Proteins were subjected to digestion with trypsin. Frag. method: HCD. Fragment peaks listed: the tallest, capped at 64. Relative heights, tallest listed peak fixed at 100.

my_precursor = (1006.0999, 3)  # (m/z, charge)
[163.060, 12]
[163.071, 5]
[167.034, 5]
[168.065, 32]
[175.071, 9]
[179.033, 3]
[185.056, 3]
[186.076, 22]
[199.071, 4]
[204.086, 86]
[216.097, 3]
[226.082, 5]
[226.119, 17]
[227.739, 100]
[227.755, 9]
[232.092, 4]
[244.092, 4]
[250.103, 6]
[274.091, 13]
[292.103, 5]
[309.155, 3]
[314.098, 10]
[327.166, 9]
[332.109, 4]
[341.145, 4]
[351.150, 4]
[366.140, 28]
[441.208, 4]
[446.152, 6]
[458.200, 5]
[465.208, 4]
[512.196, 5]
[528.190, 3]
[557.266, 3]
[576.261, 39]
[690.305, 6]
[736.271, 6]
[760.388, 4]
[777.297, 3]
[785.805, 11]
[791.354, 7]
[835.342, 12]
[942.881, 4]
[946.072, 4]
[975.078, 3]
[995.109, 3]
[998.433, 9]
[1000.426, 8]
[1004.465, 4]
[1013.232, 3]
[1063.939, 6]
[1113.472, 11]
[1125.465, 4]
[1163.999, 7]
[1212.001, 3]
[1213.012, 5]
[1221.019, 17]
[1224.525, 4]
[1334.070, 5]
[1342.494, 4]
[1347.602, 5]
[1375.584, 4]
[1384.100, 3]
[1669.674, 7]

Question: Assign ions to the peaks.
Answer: 163.071 [y2 +SG], 250.103 [y3 +S], 351.150 [y4 +T], 576.261 [y6 +PQ], 690.305 [y7 +N], 791.354 [y8 +T], 1004.465 [y10 +NV], 1347.602 [y13 +SQQ], 332.109 [b3 +DSE], 446.152 [b4 +N], 1342.494 [b12], 736.271 [b13(2+) +E], 785.805 [b14(2+) +V], 1669.674 [b15 +V], 835.342 [b15(2+)], 942.881 [b17(2+) +SQ], 1063.939 [b19(2+) +QN], 1113.472 [b20(2+) +V], 1163.999 [b21(2+) +T], 1221.019 [b22(2+) +N], 1384.100 [b25(2+) +PQT], 232.092 [y3-18], 185.056 [b2-18], 314.098 [b3-18], 777.297 [b14-17(2+)], 1212.001 [b22-18(2+)], 1375.584 [b25-17(2+)], 175.071 [a2], 1000.426 [precursor-17(3+)], 309.155 [int PQT-18], 327.166 [int PQT], 341.145 [int ENP], 441.208 [int TNPQ], 458.200 [int SQQN]

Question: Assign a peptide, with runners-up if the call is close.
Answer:
- DSENPENTSC(cam)HAEVVSQQNVTNPQTSSG: 99%

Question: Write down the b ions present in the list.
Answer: b3, b4, b12, b13, b14, b15, b17, b19, b20, b21, b22 and b25.

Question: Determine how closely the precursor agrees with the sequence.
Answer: The error is +1.0 ppm, given a calculated m/z of 1006.0989.